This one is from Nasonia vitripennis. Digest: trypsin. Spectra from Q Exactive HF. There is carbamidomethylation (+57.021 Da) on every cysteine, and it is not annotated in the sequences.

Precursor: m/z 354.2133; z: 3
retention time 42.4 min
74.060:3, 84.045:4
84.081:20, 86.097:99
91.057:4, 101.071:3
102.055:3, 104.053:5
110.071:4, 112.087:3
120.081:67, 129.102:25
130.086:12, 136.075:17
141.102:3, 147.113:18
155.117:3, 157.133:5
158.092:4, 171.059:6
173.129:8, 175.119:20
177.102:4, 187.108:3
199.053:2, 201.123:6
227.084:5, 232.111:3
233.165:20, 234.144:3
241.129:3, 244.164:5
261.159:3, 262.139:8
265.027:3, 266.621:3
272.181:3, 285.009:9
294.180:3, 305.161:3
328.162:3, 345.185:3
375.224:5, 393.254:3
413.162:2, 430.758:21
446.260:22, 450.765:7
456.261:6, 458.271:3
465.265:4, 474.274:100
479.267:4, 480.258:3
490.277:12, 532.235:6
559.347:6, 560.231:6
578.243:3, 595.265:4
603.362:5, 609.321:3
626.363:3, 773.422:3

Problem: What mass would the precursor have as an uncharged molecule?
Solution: Neutral mass = 3 × (m/z − 1.00728) = 1059.618 Da.

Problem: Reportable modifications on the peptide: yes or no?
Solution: Nope.

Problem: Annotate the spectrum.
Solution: 74.060: immonium T | 86.097: immonium L/I | 112.087: immonium R-17 | 120.081: immonium F | 158.092: y1-17 | 173.129: a2 | 175.119: y1 | 201.123: b2 | 305.161: y2-17 | 345.185: int(STR) | 430.758: y7^2 | 458.271: b4 | 465.265: y8-18^2 | 474.274: y8^2 | 490.277: y4 | 603.362: y5

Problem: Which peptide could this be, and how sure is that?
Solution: LSTRLPAFR
Conf.: almost certain, 98%
Close rivals: none